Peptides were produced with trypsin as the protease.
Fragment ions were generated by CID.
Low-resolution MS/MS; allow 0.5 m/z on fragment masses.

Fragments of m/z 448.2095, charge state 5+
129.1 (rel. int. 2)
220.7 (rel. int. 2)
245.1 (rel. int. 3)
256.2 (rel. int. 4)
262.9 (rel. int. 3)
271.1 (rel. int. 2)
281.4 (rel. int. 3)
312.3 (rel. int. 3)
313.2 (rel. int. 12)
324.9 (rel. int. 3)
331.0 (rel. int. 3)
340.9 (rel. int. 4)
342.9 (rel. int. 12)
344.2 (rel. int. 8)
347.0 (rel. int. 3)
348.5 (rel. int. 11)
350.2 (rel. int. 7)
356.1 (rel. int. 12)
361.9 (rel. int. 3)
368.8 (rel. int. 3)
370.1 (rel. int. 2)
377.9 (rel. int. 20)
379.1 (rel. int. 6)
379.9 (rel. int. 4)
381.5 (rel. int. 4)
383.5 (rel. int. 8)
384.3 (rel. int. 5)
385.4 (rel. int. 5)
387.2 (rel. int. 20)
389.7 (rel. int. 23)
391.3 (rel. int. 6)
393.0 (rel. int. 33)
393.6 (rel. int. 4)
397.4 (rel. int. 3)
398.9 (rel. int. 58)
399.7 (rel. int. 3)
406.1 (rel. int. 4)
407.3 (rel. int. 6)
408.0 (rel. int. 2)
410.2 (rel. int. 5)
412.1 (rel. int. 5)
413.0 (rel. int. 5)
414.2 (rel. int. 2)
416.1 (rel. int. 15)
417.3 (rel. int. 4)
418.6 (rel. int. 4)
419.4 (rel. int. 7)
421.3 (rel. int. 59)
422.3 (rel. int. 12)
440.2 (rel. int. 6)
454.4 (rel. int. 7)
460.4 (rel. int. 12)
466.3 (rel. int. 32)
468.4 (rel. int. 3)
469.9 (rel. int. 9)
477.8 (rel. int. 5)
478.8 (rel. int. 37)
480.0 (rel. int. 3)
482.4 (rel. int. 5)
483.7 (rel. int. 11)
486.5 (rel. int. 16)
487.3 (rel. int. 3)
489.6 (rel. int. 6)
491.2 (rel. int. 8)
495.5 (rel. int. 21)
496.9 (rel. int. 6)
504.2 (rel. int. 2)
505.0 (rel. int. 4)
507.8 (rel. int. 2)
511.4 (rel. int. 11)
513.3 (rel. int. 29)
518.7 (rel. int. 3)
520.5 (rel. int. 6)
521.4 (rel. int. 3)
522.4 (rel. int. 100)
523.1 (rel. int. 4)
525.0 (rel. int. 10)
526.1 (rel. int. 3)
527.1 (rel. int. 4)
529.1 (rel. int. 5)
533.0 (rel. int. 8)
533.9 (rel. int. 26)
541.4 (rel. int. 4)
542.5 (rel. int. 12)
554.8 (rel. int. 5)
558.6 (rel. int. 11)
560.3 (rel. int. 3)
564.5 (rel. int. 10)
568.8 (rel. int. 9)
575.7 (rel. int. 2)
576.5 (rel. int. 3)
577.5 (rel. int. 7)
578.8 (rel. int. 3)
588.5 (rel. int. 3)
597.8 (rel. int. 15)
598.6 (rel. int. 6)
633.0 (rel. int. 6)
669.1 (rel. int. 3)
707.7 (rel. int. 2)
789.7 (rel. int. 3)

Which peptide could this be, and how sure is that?
LKGNKHDDGTQSDSENAGAHR
Reliability: confident
Alternative assignments: none close

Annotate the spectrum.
{"y6 2+": 313.2, "y7 2+": 377.9, "b11 3+": 398.9, "y8 2+": 421.3, "y4": 440.2, "b13 3+": 466.3, "y9 2+": 478.8, "b14 3+": 495.5, "y5": 511.4, "a5 or y10-H2O 2+": 513.3, "y10 2+": 522.4, "b10-H2O 2+": 525.0, "b10 2+": 533.9, "b5": 541.4, "b11 2+": 597.8}

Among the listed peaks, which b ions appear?
b5, b10, b11, b13 and b14.

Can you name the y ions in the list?
y4, y5, y6, y7, y8, y9 and y10.

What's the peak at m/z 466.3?
At m/z 466.3: b13 3+, corresponding to the first 13 residues (LKGNKHDDGTQSD), charge 3+.

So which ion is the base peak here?
For m/z 522.4, the assignment is y10 2+: the last 10 residues (SDSENAGAHR), charge 2+.